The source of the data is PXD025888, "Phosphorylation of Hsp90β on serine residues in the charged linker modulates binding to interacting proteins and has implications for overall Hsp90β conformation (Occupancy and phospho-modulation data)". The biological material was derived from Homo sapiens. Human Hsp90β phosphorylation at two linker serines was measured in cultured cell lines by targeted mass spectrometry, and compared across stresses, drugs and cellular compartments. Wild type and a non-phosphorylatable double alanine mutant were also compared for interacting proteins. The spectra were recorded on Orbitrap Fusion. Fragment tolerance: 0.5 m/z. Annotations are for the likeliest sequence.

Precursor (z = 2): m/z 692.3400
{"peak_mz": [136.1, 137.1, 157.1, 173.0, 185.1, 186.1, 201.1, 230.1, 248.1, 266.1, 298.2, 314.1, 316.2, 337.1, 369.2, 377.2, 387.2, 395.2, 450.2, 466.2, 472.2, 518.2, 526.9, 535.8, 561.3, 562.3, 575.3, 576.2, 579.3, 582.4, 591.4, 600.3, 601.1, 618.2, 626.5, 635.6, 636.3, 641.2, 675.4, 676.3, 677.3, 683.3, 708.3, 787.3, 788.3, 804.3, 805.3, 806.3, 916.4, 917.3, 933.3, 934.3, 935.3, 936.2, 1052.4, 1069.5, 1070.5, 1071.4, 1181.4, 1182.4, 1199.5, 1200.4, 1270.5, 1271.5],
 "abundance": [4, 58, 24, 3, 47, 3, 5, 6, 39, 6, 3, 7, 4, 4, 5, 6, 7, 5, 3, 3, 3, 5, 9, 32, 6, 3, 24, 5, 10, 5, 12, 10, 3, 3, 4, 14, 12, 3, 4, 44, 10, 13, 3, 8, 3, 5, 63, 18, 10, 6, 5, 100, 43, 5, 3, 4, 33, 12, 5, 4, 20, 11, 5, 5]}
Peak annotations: 157.1 a2; 185.1 y1 or b2; 298.2 y2-H2O; 314.1 b3; 316.2 y2; 369.2 y3-H2O; 387.2 y3; 450.2 b4; 518.2 y4; 526.9 y9-H2O++; 535.8 y9++; 561.3 b5-H2O; 575.3 y5; 576.2 y5 isotope; 579.3 b5; 591.4 y10-H2O++ or b11-H2O++; 600.3 y10++ or b11++; 635.6 y11++; 676.3 y6; 677.3 y6 isotope; 683.3 parent-H2O++; 708.3 b6; 787.3 y7-H2O; 805.3 y7; 806.3 y7 isotope; 916.4 y8-H2O; 934.3 y8; 935.3 y8 isotope; 1052.4 y9-H2O; 1070.5 y9; 1071.4 y9 isotope; 1199.5 y10 or b11; 1270.5 y11; 1271.5 y11 isotope
Candidate sequences:
#1 LAEK[+8.0142]EETGMAMR[+10.0083]	99%
Error: +0.1 ppm | Explained intensity: 73% | Bond coverage: 9 of 11 | Protein match: Protein-glutamine gamma-glutamyltransferase 2 (TGM2, P21980) | Protein positions: 465-476 | Residues whose order the peaks leave open: A2-E3, M11-R12